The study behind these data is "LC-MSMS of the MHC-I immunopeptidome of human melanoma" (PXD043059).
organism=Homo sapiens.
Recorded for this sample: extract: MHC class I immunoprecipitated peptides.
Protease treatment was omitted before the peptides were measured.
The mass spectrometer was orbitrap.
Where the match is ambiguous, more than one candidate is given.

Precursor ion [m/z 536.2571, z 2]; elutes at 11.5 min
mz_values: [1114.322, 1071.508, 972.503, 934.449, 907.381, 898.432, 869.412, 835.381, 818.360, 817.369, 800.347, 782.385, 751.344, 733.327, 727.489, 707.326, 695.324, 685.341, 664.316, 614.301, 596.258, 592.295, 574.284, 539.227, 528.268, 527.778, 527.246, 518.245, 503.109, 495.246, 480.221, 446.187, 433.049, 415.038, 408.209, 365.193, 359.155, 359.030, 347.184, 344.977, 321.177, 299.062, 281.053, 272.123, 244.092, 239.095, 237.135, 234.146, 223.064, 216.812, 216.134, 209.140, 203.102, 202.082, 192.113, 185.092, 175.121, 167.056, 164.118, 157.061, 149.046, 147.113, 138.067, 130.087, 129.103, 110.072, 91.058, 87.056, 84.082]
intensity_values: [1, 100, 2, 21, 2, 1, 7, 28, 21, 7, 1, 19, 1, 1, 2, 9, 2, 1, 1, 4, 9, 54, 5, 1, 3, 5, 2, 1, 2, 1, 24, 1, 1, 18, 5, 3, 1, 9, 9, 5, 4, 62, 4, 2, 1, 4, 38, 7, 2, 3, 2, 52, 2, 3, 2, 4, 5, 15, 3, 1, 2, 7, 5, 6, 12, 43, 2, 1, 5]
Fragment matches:
147.113,y(1)
234.146,y(2)
321.177,y(3)
408.209,y(4)
495.246,y(5)
592.295,y(6)
707.326,y(7)
835.381,y(8)
934.449,y(9)
237.135,b(2)
365.193,b(3)
480.221,b(4)
751.344,b(7)
129.103,y(1)-H2O
130.087,y(1)-NH3
216.134,y(2)-H2O
574.284,y(6)-H2O
817.369,y(8)-H2O
818.360,y(8)-NH3
347.184,b(3)-H2O
733.327,b(7)-H2O
209.140,a(2)
1071.508,p
185.092,int PS
244.092,int QD
272.123,int PSS
359.155,int PSSS
446.187,int PSSSS
84.082,imm. K-NH3
110.072,imm. H
Sequence: HVQDPSSSSK
Chance of being right: 99%
Modifications: none
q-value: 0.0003
Order taken from the database: none